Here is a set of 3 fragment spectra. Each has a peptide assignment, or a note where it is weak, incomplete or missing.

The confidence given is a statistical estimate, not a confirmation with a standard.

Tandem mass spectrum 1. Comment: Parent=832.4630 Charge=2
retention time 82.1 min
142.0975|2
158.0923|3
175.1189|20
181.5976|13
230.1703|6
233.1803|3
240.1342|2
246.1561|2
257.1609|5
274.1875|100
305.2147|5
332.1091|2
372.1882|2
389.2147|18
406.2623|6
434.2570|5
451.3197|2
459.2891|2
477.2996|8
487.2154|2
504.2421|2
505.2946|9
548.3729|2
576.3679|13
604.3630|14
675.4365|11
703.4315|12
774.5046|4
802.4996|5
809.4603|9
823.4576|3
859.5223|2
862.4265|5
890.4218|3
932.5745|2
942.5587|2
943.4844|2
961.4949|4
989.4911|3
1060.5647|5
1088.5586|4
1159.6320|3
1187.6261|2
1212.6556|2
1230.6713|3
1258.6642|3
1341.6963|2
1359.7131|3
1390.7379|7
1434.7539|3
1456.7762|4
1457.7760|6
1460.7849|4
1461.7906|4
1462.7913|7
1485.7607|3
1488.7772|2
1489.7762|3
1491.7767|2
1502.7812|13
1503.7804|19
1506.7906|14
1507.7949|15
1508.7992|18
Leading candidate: [TMTpro]-T[Formyl]AVVVGTVTDDVR (likely)
Fragment annotation: 175.1189 is y1 | 274.1875 is y2 | 389.2147 is y3 | 504.2421 is y4 | 862.4265 is y8 | 961.4949 is y9 | 1060.5647 is y10 | 1159.6320 is y11 | 1230.6713 is y12 | 434.2570 is b1 | 505.2946 is b2 | 604.3630 is b3 | 703.4315 is b4 | 802.4996 is b5 | 859.5223 is b6 | 1390.7379 is b11 | 158.0923 is y1-NH3 | 257.1609 is y2-NH3 | 372.1882 is y3-NH3 | 487.2154 is y4-NH3 | 943.4844 is y9-H2O | 1212.6556 is y12-H2O | 942.5587 is b7-H2O | 406.2623 is a1 | 477.2996 is a2 | 576.3679 is a3 | 675.4365 is a4 | 774.5046 is a5 | 823.4576 is precursor-H2O^2 | 332.1091 is internal TDD | 305.2147 is whole tag

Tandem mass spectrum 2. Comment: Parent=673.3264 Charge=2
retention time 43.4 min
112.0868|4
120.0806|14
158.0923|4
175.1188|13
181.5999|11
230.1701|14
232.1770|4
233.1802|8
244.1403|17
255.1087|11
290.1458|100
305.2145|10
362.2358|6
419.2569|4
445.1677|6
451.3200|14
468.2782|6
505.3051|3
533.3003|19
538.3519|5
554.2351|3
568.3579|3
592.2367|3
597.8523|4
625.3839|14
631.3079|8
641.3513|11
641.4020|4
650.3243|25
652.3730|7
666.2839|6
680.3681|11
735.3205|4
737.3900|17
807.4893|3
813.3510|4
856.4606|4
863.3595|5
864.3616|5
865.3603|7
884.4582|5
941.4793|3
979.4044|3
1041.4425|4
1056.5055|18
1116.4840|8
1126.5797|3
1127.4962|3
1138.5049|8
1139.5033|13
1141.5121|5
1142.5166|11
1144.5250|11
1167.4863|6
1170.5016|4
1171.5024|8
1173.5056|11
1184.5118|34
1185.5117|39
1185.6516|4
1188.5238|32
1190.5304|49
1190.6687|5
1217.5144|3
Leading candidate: [TMTpro]-GGNFGFGDS[Formyl]R (probable)
Fragment annotation: 175.1188 is y1 | 290.1458 is y2 | 666.2839 is y6 | 813.3510 is y7 | 362.2358 is b1 | 419.2569 is b2 | 533.3003 is b3 | 680.3681 is b4 | 737.3900 is b5 | 884.4582 is b6 | 941.4793 is b7 | 1056.5055 is b8 | 158.0923 is y1-NH3 | 445.1677 is y4-NH3 | 592.2367 is y5-NH3 | 505.3051 is a3 | 652.3730 is a4 | 856.4606 is a6 | 112.0868 is imm(R-NH3) | 120.0806 is imm(F) | 305.2145 is whole tag

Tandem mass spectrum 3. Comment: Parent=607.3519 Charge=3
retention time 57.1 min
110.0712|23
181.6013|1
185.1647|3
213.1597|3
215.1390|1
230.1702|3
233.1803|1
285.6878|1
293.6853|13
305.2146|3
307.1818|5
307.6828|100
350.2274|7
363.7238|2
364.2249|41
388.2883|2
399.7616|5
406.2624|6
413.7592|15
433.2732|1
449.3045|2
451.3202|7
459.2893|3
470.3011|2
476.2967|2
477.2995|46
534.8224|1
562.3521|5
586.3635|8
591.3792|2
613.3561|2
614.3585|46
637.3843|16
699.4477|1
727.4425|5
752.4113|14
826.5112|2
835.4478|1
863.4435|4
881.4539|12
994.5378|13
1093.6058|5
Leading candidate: [TMTpro]-TAHIVLEDGT[Formyl]K[TMTpro] (probable)
Fragment annotation: 451.3202 is y1 | 637.3843 is y3 | 752.4113 is y4 | 881.4539 is y5 | 994.5378 is y6 | 1093.6058 is y7 | 406.2624 is b1 | 477.2995 is b2 | 614.3585 is b3 | 307.6828 is b3^2 | 727.4425 is b4 | 364.2249 is b4^2 | 826.5112 is b5 | 413.7592 is b5^2 | 470.3011 is b6^2 | 534.8224 is b7^2 | 562.3521 is y2-H2O | 863.4435 is y5-H2O | 459.2893 is b2-H2O | 449.3045 is a2 | 586.3635 is a3 | 699.4477 is a4 | 185.1647 is internal IV-CO | 213.1597 is internal IV | 110.0712 is imm(H) | 305.2146 is whole tag

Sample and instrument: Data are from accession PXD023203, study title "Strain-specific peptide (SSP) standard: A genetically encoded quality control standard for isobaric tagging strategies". The sample was obtained from Mus musculus. Experimental condition: material: liver; mixed channels: liver from 8 mouse strains (129S1/SvImJ, A/J, C57BL/6J, CAST/EiJ, NOD/ShiLtJ, NZO/HlLtJ, PWK/PhJ, WSB/EiJ). The enzyme used for digestion was trypsin. The measurements used Orbitrap Eclipse as the mass spectrometer and HCD for fragmentation.